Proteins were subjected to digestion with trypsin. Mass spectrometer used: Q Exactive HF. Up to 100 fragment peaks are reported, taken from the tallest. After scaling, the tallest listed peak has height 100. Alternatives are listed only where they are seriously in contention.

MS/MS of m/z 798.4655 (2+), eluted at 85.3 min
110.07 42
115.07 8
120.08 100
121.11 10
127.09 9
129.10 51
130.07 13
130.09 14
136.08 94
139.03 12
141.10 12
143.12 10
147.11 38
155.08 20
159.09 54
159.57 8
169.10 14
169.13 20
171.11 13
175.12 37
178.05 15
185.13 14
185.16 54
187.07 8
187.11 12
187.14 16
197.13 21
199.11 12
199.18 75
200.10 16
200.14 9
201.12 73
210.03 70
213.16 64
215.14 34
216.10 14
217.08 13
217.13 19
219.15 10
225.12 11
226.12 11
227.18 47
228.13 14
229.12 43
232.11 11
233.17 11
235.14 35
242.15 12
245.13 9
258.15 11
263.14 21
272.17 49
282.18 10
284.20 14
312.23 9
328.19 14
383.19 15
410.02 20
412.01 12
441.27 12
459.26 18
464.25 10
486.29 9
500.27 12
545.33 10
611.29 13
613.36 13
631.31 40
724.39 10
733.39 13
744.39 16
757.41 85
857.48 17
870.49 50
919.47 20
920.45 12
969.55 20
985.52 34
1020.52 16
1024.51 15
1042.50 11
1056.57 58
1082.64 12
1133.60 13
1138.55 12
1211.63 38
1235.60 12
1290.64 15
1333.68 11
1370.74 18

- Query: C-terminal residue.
  Arginine, symbol R.

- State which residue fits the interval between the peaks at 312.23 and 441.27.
  That is a gap of 129.04, so it matches glutamate (E) (residue mass 129.04).

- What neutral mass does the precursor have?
  1594.916 Da, calculated as (m/z − 1.00728) × 2.

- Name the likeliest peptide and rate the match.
  LVVEVAQLIGDNVAR 0.90

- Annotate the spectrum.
  175.12 y1, 185.16 a2, 213.16 b2, 312.23 b3, 441.27 b4, 459.26 y4, 631.31 y6, 733.39 y14-NH3++, 744.39 y7, 857.48 y8, 985.52 y9, 1056.57 y10